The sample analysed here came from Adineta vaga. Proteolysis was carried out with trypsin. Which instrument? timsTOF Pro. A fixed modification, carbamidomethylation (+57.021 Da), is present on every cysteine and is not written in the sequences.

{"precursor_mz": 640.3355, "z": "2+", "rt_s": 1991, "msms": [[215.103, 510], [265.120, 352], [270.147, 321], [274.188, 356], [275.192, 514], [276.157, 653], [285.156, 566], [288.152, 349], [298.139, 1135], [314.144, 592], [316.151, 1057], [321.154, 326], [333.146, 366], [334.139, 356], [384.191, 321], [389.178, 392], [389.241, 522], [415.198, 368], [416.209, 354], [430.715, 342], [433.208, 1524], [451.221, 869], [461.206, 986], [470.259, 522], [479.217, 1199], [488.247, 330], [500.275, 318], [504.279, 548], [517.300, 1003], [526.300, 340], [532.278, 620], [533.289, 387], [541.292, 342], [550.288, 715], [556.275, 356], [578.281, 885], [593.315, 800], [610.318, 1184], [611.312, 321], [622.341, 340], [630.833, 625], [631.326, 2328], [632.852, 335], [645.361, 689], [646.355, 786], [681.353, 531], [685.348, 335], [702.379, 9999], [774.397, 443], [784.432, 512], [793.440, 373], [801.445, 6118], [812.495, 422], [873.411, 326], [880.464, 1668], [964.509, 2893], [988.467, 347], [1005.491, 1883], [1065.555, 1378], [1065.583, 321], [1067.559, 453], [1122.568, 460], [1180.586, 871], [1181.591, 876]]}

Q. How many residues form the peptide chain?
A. The peptide is 11 residues long.

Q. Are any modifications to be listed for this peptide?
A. No reportable modification.

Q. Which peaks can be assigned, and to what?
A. 276.157: y2, 389.241: y3, 517.300: y4, 645.361: y5, 702.379: y6, 801.445: y7, 964.509: y8, 1065.555: y9, 533.289: y9(2+), 1180.586: y10, 215.103: b2, 316.151: b3, 479.217: b4, 578.281: b5, 500.275: y4-NH3, 685.348: y6-NH3, 784.432: y7-NH3, 298.139: b3-H2O, 461.206: b4-H2O, 873.411: b8-H2O, 288.152: a3, 451.221: a4, 550.288: a5, 631.326: parent-H2O(2+), 265.120: int(TY), 285.156: int(VGQ), 314.144: int(GQQ), 1181.591: y10+i

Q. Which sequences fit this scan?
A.
#1 VDTYVGQQLEK (confident)

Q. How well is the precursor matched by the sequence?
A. Calc. m/z 640.3301, error +8.5 ppm.

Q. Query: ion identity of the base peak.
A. Assignment for m/z 702.379: y6, i.e. the last 6 residues (GQQLEK), charge 1+.